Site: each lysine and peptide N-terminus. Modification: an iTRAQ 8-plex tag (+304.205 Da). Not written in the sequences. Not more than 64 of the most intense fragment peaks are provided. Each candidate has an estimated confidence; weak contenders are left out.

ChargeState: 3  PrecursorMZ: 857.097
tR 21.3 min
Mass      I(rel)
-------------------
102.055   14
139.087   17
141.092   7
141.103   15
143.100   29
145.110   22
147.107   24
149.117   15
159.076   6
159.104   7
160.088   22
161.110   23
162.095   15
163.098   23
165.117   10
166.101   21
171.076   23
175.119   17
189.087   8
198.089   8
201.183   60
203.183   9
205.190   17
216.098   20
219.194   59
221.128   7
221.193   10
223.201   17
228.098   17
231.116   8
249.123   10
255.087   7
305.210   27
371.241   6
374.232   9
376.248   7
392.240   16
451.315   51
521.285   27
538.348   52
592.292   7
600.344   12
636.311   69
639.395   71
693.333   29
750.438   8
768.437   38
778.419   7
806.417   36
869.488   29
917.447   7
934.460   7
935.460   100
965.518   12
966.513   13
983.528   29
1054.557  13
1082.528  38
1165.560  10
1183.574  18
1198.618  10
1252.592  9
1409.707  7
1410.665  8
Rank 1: SEN[+0.9840]GLEFTSTGSANTETSK
Assignment confidence: confident, 99%
Modified residues: deamidation on N3
Chemical formula: C93[13C]14H173N27[15N]2O43
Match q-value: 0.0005
Protein match: Non-selective voltage-gated ion channel VDAC1 (A0A3Q1FGM4)
Residues: 35-53
Neutral mass: 2568.269 Da
Identified fragments:
y1: 451.315
y2: 538.348
y3: 639.395
y4: 768.437
y5: 869.488
y6: 983.528
y7: 1054.557
y9: 1198.618
b1: 392.240
b2: 521.285
b3: 636.311
b4: 693.333
b5: 806.417
b6: 935.460
b7: 1082.528
b8: 1183.574
y6-H2O: 965.518
b6-H2O: 917.447
b8-H2O: 1165.560
b9-H2O: 1252.592
b11-H2O: 1410.665
a5: 778.419
int TG: 159.076
int TS-H2O: 171.076
int TS: 189.087
int NT-H2O: 198.089
int NT: 216.098
int FT-CO: 221.128
int FT: 249.123
imm(E): 102.055
intact tag: 305.210

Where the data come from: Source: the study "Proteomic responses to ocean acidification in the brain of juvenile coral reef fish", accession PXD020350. In terms of species, the sample is from Acanthochromis polyacanthus. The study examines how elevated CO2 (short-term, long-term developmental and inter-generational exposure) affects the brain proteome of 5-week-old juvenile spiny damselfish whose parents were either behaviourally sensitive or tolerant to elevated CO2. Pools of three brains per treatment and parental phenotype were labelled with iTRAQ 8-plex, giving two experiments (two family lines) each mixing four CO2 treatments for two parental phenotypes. The sample: material: whole brain; time: juvenile, 5 weeks old; extract: protein, tryptic peptides, SCX fractionated; mixed channels: control and elevated CO2 (short-term, long-term, inter-generational) for sensitive and tolerant parental phenotypes. The protease used was trypsin. Spectra were acquired on Q Exactive HF.